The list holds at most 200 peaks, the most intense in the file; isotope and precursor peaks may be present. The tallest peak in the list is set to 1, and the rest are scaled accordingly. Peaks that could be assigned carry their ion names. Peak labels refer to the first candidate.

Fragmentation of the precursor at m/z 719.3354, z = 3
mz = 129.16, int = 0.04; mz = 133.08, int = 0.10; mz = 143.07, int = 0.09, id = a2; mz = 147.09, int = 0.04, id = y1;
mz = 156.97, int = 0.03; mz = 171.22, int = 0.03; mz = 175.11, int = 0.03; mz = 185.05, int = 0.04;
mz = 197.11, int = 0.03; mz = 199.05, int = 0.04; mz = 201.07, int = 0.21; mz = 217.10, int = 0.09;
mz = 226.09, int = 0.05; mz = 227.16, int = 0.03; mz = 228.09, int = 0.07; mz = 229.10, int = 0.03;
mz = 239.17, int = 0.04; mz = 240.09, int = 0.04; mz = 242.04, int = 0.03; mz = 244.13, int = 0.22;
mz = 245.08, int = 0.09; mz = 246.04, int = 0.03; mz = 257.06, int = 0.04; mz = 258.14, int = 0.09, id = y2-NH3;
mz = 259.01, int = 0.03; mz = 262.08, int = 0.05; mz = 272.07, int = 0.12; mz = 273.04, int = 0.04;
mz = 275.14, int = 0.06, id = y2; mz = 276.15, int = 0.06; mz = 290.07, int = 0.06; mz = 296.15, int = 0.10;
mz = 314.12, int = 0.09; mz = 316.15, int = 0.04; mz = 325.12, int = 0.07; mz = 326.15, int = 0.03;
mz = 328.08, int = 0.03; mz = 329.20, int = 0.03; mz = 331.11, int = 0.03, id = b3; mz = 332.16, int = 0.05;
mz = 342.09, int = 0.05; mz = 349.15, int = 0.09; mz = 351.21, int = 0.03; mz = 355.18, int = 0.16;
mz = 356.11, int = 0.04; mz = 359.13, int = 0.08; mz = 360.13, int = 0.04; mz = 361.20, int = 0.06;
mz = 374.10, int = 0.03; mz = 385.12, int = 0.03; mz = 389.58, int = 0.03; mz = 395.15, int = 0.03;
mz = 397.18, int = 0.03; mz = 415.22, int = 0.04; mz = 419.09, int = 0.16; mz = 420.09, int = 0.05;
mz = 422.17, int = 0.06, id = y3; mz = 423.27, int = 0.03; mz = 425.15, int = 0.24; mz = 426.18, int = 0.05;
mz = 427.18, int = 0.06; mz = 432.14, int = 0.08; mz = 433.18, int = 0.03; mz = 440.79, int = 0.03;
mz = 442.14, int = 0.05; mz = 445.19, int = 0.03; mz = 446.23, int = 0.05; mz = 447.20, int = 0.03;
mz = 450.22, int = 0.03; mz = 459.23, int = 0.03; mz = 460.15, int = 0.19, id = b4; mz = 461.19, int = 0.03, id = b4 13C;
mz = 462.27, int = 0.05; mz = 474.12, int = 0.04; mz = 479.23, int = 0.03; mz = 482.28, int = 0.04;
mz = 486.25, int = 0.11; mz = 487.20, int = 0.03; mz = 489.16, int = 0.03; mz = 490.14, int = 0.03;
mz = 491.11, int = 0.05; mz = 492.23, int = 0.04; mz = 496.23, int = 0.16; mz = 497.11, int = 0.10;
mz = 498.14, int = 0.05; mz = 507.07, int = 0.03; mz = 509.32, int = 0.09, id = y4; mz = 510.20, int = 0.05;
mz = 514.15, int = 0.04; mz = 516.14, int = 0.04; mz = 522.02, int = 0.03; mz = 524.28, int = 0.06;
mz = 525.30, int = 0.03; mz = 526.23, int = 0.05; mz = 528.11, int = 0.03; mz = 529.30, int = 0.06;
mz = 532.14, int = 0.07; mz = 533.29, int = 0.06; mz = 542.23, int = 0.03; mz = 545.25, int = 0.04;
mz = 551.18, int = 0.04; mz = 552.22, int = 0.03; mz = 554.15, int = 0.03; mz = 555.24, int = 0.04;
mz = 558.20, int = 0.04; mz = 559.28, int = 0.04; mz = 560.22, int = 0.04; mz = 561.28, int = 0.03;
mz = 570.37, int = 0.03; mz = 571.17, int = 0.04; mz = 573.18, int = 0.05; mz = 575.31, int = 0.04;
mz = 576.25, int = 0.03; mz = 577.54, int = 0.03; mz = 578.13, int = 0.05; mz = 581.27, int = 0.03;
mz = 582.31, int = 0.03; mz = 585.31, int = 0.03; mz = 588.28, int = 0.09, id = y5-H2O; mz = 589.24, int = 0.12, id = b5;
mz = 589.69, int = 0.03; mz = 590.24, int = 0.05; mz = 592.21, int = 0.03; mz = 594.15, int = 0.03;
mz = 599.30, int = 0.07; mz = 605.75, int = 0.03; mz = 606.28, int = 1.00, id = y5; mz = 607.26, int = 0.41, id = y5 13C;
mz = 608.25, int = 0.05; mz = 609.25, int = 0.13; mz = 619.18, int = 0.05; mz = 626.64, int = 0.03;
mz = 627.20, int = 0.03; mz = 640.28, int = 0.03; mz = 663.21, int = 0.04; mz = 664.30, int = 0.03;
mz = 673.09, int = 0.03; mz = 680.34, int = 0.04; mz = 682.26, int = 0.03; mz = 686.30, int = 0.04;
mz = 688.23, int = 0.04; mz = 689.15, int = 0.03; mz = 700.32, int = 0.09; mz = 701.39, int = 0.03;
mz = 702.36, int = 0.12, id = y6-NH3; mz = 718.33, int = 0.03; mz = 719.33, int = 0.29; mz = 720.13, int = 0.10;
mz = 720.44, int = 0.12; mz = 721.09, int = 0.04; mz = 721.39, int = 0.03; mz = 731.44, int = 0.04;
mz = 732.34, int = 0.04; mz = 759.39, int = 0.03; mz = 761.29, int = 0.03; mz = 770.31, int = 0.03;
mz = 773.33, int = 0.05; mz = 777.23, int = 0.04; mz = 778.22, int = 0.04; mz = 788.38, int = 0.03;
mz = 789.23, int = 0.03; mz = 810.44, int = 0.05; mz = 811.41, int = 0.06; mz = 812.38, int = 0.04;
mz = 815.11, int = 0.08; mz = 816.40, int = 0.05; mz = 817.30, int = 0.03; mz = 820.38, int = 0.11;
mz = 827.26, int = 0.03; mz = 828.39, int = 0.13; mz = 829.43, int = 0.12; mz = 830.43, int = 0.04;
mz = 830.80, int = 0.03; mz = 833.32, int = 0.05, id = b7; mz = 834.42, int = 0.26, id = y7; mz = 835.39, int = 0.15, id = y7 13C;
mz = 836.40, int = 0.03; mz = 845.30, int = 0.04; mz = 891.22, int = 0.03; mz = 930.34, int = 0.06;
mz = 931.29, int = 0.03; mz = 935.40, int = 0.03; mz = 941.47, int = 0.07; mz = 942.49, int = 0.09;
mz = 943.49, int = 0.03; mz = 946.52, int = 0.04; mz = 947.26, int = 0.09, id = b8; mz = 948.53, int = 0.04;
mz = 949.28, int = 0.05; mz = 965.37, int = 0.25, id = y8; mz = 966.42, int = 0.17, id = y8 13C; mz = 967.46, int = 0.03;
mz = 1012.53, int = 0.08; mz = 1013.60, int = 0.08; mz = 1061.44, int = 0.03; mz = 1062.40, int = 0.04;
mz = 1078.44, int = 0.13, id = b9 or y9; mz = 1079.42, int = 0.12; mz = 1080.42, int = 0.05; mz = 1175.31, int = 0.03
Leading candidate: GLC[Carbamidomethyl]EEMLNMLMDIPSFQK [firm, 99%]
PTMs: carbamidomethylation on C3; Elemental formula: C92H150N22O29S4; Precursor mass error: +1.0 ppm; Intensity explained: 27%; Cleavages seen: 12 of 17

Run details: The sample is from Trichodesmium erythraeum IMS101. Recorded for this sample: strain: IMS101. The protease used was trypsin. Source instrument: Orbitrap Fusion. Fragment masses are of low resolution, good to about 0.5 m/z.